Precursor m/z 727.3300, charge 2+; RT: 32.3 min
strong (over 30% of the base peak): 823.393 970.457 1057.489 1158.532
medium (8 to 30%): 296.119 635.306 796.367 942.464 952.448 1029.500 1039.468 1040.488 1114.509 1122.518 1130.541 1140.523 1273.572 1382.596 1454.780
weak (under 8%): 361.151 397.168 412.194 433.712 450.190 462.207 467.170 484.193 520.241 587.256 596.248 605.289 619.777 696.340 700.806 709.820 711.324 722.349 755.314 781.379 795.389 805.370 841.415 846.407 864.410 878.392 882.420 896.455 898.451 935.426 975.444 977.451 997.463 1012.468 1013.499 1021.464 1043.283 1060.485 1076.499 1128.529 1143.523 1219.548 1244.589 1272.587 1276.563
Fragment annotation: y2+ (296.119), y3+ (397.168), b7++ (412.194), FSTN internal (450.190), y4-NH3+ (467.170), y4+ (484.193), b9-H2O++ (520.241), b5+ (635.306), b6+ (722.349), a7+ (795.389), b7-H2O+ (805.370), b7+ (823.393), a8+ (942.464), b8-H2O+ (952.448), b8+ (970.457), y8+ (975.444), a9+ (1029.500), b9-H2O+ (1039.468), b9-NH3+ (1040.488), b9+ (1057.489), y9+ (1076.499), a10+ (1130.541), b10-H2O+ (1140.523), b10+ (1158.532), a11+ (1244.589), b11+ (1272.587)
Proposed peptide: [Acetyl]-SFTTRSTFSTNY
Estimated confidence: 99%
Competing matches: none in contention
Mods: acetylation on the N-terminus
Molecular formula: C64H92N16O23
Theoretical neutral mass: 1452.6521 Da
Matched intensity: 69%
Cleavages seen: 9 of 11
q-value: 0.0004
From protein: Keratin, type I cytoskeletal 18 (KRT18, P05783)
Position in protein: 2-13
Organism: Homo sapiens
Residues whose order the peaks leave open: S1-T3

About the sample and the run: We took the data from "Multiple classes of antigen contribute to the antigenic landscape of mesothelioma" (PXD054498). Material from Homo sapiens was analysed. Recorded for this sample: material: pleural effusion cells; clinical group: epithelioid malignant pleural mesothelioma; extract: HLA class I peptides (W6/32 immunoprecipitation). Note that the peptides were measured with no protease digestion. Spectra were acquired on Bruker Daltonics timsTOF series.